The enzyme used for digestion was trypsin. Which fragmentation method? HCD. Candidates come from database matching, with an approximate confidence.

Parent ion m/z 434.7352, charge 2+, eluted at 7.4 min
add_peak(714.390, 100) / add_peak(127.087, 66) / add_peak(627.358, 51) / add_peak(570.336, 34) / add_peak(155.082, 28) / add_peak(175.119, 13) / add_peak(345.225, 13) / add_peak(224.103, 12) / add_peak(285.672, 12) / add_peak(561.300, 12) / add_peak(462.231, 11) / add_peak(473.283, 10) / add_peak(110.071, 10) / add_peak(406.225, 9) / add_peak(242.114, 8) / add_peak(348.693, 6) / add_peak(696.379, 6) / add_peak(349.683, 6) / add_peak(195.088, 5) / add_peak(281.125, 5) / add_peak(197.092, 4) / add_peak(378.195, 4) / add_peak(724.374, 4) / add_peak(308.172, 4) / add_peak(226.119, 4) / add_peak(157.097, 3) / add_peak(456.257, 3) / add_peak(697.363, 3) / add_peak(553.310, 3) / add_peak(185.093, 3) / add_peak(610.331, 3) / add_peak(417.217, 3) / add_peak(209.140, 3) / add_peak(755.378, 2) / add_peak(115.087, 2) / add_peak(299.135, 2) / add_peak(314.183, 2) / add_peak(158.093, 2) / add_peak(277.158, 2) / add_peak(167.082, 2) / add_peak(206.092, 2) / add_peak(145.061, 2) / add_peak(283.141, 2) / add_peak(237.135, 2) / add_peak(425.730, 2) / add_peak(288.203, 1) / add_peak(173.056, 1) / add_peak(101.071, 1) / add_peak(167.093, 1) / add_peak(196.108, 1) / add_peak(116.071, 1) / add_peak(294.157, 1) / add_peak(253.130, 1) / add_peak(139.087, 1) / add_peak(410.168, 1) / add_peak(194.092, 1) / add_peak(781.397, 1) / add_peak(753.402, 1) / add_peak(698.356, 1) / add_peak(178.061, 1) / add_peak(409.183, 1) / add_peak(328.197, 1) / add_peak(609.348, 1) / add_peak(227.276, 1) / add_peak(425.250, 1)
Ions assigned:
175.119 → y1 +R
462.231 → y4 +SAE
561.300 → y5 +V
698.356 → y6 +H
349.683 → y6^2+
755.378 → y7 +G
378.195 → y7^2+
308.172 → b3 +IGH
158.093 → y1-NH3
425.730 → precursor-H2O^2+
110.071 → immonium H
Interpretation: IGHVSAER (prob. 55%); or LGHVSAER (prob. 30%); or something else (prob. 15%)
Leucine and isoleucine cannot be told apart here.
Neutral mass: 867.456 Da